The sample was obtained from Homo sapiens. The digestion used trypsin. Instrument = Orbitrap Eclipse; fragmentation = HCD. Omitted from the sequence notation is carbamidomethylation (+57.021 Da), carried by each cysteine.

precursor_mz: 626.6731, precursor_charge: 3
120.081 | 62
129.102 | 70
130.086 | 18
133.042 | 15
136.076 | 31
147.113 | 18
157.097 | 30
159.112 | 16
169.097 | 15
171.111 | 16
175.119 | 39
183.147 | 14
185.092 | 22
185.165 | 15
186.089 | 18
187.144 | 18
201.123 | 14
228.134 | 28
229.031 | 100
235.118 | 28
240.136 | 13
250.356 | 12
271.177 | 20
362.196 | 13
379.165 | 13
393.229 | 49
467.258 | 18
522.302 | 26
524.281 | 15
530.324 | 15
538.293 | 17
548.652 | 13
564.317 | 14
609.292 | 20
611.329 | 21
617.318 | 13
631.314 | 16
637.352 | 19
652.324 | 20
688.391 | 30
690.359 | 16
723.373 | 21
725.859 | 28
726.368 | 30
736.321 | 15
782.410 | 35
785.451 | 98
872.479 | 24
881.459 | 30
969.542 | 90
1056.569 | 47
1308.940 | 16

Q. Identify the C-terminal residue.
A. Arginine (R).

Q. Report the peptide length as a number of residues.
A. 20 residues long.

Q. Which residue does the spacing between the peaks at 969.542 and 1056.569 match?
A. The residue matching the gap of 87.027 is serine (S), residue mass 87.032.

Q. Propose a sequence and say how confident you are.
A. LGGAPAAQGVSPSPSAILER (very high, 99%)

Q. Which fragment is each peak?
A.
ion	m/z
y1+	175.119
y4+	530.324
y6+	688.391
y7+	785.451
y7++	393.229
y8+	872.479
y9+	969.542
y10+	1056.569
b2+	171.111
b3+	228.134
b6+	467.258
b7+	538.293
b9+	723.373
int(PAAQGV)	524.281